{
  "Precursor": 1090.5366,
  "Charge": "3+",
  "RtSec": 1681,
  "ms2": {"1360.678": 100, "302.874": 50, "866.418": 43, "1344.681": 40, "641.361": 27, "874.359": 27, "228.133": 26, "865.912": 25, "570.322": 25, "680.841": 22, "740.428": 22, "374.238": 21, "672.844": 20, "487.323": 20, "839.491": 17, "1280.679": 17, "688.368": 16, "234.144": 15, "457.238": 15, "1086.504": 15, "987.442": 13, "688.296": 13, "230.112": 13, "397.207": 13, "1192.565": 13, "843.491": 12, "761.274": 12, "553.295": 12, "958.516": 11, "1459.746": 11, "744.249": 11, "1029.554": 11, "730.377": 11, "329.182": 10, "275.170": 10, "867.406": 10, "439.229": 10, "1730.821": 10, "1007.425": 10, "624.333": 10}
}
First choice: NITQIAVVM[Oxidation]GSC[Carbamidomethyl]TAGGAYVPAM[Dioxidation]ADENIIVQK (prob. 90%)
Mass error: +3.1 ppm
Explained intensity: 53%
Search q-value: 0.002
Protein: Methylcrotonoyl-CoA carboxylase beta chain, mitochondrial (Mccc2, Q3ULD5)
Observed mass: 3268.588 Da
Order not fixed by the main ion series: N1-I2, M9-Y18, P20-M22, E25-I27, Q30-K31
Assigned peaks: 1360.678 = y12; 641.361 = b6; 228.133 = b2; 570.322 = b5; 680.841 = y12²⁺; 740.428 = b7; 374.238 = y3; 487.323 = y4; 839.491 = b8; 457.238 = b4; 230.112 = int. TQ; 843.491 = y7; 553.295 = b5-NH3; 958.516 = y8; 1459.746 = y13; 1029.554 = y9; 730.377 = y13²⁺; 329.182 = b3; 275.170 = y2; 439.229 = b4-H2O; 624.333 = b6-NH3

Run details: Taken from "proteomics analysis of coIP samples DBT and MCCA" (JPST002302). The sample was obtained from Mus musculus. Sample conditions: treatment: anti-MCCA antibody pull-down. The peptides come from proteins digested with trypsin. Mass spectrometer: Q Exactive. Fragmentation method: HCD.